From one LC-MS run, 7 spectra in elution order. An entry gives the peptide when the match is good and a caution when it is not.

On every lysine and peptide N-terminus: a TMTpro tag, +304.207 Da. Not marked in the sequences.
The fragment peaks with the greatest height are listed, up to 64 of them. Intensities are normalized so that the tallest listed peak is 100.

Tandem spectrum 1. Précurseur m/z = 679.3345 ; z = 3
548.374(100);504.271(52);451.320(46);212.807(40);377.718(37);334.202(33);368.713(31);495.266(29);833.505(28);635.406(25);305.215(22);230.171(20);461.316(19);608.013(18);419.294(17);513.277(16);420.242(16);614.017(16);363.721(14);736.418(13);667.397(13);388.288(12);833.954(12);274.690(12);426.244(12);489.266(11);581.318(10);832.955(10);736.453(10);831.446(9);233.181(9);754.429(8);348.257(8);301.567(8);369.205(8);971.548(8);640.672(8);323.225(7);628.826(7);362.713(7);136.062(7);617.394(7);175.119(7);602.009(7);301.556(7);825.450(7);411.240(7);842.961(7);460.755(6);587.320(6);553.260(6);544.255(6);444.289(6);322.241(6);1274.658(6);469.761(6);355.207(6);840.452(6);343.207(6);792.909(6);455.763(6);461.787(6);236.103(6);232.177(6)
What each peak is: 548.374 (y2+); 451.320 (y1+); 377.718 (b4-H3PO4++); 334.202 (b3-H3PO4++); 833.505 (y5+); 635.406 (y3+); 305.215 (cleaved tag); 461.316 (b1+); 667.397 (b3-H3PO4+); 274.690 (y2++); 426.244 (b5-H3PO4++); 736.453 (y4+); 754.429 (b4-H3PO4+); 617.394 (y3-H2O+); 587.320 (y9-H3PO4++); 553.260 (b7-H3PO4++); 469.761 (b6-H3PO4++)
Shortlist:
  RHS[Phospho]SPSS[Phospho]PTSPK 0.60
  RHSS[Phospho]PSS[Phospho]PTSPK 0.35

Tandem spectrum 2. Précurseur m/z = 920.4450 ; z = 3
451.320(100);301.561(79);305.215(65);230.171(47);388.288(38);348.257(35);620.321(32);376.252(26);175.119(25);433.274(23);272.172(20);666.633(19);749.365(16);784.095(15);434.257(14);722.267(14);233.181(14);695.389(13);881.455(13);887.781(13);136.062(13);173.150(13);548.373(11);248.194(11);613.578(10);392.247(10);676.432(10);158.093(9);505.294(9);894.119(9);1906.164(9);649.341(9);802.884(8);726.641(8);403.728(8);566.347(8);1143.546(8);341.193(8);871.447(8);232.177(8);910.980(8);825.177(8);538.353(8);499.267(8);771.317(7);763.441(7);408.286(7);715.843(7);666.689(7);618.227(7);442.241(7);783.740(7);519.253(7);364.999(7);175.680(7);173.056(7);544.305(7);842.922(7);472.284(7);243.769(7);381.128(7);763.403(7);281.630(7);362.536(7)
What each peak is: 451.320 (y1+); 305.215 (cleaved tag); 348.257 (a1+); 620.321 (b3+); 376.252 (b1+); 749.365 (b4+); 695.389 (y3+); 881.455 (y5+); 887.781 (parent-H3PO4+++); 505.294 (b2+); 566.347 (y2+); 1143.546 (y16-H3PO4++)
Shortlist:
  AEDEGS[Phospho]TEEGGKADEDK 0.70
  AEDEGST[Phospho]EEGGKADEDK 0.30

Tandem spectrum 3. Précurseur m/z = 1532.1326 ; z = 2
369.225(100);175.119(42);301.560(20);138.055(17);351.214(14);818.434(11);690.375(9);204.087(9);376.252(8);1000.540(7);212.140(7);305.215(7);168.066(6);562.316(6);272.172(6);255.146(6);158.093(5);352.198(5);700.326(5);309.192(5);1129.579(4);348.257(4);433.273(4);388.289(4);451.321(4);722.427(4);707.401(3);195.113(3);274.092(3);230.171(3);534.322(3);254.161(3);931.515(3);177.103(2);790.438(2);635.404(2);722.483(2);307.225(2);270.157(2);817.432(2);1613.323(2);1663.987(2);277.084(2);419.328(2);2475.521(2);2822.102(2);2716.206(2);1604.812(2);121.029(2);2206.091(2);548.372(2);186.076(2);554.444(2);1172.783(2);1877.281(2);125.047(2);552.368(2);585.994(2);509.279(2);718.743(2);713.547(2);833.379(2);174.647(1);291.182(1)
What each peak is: 369.225 (y3+); 175.119 (y1+); 351.214 (y3-H2O+); 818.434 (b5+); 690.375 (b4+); 376.252 (b1+); 1000.540 (b7-H3PO4+); 305.215 (cleaved tag); 562.316 (b3+); 272.172 (y2+); 255.146 (y2-NH3+); 158.093 (y1-NH3+); 352.198 (y3-NH3+); 700.326 (y6+); 1129.579 (b8-H3PO4+); 348.257 (a1+); 433.273 (b2+); 195.113 (PP internal); 534.322 (a3+); 254.161 (y2-H2O+); 931.515 (b6+); 790.438 (a5+); 277.084 (M[Oxidation]E internal)
Shortlist:
  AGEQQLS[Phospho]EPEDM[Oxidation]EM[Oxidation]EAGDTDDPPR 0.99
Precursor error: +5.7 ppm

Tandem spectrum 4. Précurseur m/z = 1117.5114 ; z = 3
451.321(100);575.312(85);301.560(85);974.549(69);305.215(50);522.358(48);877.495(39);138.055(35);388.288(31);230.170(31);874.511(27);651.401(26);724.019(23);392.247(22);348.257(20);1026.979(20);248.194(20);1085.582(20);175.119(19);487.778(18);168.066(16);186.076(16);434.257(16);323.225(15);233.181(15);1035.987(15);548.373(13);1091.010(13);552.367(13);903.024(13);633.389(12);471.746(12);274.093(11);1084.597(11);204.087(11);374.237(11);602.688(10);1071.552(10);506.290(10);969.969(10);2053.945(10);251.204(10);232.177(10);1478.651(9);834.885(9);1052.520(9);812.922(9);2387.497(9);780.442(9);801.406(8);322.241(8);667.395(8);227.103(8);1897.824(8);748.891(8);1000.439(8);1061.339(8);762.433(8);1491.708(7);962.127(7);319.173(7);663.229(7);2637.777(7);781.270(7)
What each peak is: 451.321 (y1+); 575.312 (b3-H3PO4+); 974.549 (y6+); 305.215 (cleaved tag); 522.358 (y2+); 877.495 (y5+); 651.401 (y3+); 392.247 (b1+); 1085.582 (y7-NH3+); 487.778 (y6++); 633.389 (y3-H2O+); 1084.597 (y7-H2O+); 1071.552 (b7-H3PO4+); 506.290 (b2+); 812.922 (b12-H3PO4++); 780.442 (y4+); 801.406 (b5-H3PO4+); 227.103 (PE internal); 748.891 (b11-H3PO4++); 762.433 (y4-H2O+)
Shortlist:
  SNS[Phospho]PENRVPTQQS[Phospho]EDDQPPEEAK 0.99
Precursor error: +3.8 ppm

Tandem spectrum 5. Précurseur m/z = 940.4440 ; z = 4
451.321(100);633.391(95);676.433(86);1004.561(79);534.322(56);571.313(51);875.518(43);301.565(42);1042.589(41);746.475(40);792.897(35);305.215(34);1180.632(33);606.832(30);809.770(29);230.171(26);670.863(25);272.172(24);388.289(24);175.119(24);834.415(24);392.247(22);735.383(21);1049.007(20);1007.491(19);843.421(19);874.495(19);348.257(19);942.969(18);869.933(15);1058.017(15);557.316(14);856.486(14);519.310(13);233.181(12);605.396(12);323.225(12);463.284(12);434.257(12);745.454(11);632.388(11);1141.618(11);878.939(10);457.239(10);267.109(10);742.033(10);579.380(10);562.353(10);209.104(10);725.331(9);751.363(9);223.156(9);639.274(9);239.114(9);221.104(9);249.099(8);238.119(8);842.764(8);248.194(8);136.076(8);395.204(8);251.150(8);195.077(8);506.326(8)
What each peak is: 451.321 (y1+); 633.391 (b4+); 676.433 (y3+); 1004.561 (b7+); 534.322 (b3+); 571.313 (b8++); 875.518 (b6+); 1042.589 (y7-H3PO4+); 746.475 (b5+); 792.897 (b12++); 305.215 (cleaved tag); 606.832 (b9++); 670.863 (b10++); 834.415 (b13-H2O++); 392.247 (b1+); 735.383 (b11++); 1049.007 (b17-H2O++); 1007.491 (b16++); 874.495 (y5-H3PO4+); 942.969 (b15++); 869.933 (b14-H2O++); 1058.017 (b17++); 605.396 (a4+); 463.284 (b2+); 745.454 (y4-H3PO4+); 1141.618 (b8+); 878.939 (b14++); 267.109 (EH internal); 579.380 (y2+); 562.353 (y2-NH3+); 209.104 (HA internal); 751.363 (b18+++); 223.156 (HL-CO internal); 239.114 (TH internal); 221.104 (TH-H2O internal); 249.099 (EH-H2O internal); 251.150 (HL internal); 506.326 (a3+)
Shortlist:
  SAAVLEEHAQEDTAQETHLSS[Phospho]PAES[Phospho]PQK 0.70
  SAAVLEEHAQEDTAQETHLS[Phospho]SPAES[Phospho]PQK 0.25
  SAAVLEEHAQEDTAQET[Phospho]HLSSPAES[Phospho]PQK 0.05

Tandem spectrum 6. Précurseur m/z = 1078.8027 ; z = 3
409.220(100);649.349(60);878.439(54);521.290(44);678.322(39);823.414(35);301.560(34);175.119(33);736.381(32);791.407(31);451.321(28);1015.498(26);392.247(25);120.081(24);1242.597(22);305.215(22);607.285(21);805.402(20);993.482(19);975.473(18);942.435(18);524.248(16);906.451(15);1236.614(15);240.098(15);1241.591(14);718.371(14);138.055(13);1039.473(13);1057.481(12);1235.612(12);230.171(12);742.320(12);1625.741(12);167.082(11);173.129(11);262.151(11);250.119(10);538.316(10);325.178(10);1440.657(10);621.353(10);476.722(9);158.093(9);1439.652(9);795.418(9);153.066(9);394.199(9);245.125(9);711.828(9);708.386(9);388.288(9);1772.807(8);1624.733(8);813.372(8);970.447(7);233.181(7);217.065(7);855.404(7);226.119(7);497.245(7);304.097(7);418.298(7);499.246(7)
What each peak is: 409.220 (y3+); 649.349 (b3+); 521.290 (b2+); 823.414 (b5+); 175.119 (y1+); 736.381 (b4+); 392.247 (b1+); 120.081 (imm F); 305.215 (cleaved tag); 805.402 (b5-H2O+); 524.248 (y4+); 718.371 (b4-H2O+); 262.151 (y2+); 621.353 (a3+); 158.093 (y1-NH3+); 795.418 (a5+); 245.125 (y2-NH3+); 708.386 (a4+)
Shortlist:
  SEQSSMS[Phospho]IEFGQESPEHSFAMDFSR 0.70
  SEQSSMSIEFGQESPEHS[Phospho]FAMDFSR 0.10
  SEQSSMSIEFGQES[Phospho]PEHSFAMDFSR 0.10

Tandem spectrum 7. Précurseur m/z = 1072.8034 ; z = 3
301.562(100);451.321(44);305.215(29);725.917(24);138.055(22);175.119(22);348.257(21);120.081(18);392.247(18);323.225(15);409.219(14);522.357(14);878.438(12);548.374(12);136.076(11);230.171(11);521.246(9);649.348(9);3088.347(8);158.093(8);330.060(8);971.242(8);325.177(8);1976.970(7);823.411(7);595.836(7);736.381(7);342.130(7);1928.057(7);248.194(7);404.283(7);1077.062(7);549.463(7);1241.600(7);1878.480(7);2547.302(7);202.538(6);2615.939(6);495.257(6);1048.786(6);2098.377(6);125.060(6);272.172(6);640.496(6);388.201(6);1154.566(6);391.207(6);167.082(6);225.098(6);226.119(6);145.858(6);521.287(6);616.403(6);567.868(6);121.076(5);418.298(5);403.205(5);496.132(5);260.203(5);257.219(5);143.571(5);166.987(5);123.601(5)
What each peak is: 305.215 (cleaved tag); 175.119 (y1+); 120.081 (imm F); 392.247 (b1+); 409.219 (y3+); 878.438 (y8-CH4SO+); 649.348 (b3+); 158.093 (y1-NH3+); 823.411 (b5+); 736.381 (b4+); 1154.566 (b8+); 391.207 (y3-H2O+); 521.287 (b2+)
Shortlist:
  SEQSSMSIEFGQES[Phospho]PEHSLAM[Oxidation]DFSR 0.45
  SEQSSMSIEFGQESPEHS[Phospho]LAM[Oxidation]DFSR 0.40

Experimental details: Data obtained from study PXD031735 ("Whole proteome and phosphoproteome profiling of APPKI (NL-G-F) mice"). The sample was obtained from Mus musculus. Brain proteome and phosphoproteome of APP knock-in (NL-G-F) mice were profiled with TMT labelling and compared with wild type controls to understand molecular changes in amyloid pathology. Experimental condition: material: brain. Protease used: trypsin. The instrument in this experiment was Q Exactive HF; ions were fragmented by HCD.